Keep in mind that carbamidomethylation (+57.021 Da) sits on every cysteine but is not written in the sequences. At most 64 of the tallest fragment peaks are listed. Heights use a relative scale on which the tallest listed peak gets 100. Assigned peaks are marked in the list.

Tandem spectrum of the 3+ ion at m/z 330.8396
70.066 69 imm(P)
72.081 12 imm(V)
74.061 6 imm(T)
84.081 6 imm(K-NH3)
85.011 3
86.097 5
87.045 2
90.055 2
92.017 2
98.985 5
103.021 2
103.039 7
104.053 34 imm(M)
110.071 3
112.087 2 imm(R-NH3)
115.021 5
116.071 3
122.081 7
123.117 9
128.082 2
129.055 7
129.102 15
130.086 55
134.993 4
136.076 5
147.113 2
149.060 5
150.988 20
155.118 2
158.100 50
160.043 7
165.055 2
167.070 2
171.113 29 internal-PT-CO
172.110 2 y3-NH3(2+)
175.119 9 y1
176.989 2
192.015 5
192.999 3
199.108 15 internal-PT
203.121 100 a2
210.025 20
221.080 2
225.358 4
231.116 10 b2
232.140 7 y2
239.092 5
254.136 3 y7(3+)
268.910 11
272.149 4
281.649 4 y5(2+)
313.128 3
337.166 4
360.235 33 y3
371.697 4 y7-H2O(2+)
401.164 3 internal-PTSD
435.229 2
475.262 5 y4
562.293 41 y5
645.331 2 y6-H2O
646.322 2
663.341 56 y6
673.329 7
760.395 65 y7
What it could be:
#1 MVPTSDKGR (confidence 99%)
PTMs: none; Share of listed intensity explained: 63%; Backbone bonds with an ion: 7 of 8

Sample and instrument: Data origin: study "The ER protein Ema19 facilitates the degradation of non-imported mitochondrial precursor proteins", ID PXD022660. The study's record names Chlamydomonas reinhardtii and Saccharomyces cerevisiae. Experimental condition: material: cell lysate; medium: full medium with 2% glucose; extract: GFP-Trap co-immunoprecipitation, on-bead tryptic digest. Digestion: trypsin. Instrument | Q Exactive HF. Fragment m/z values are singly charged equivalents where a charge could be assigned, and as recorded otherwise.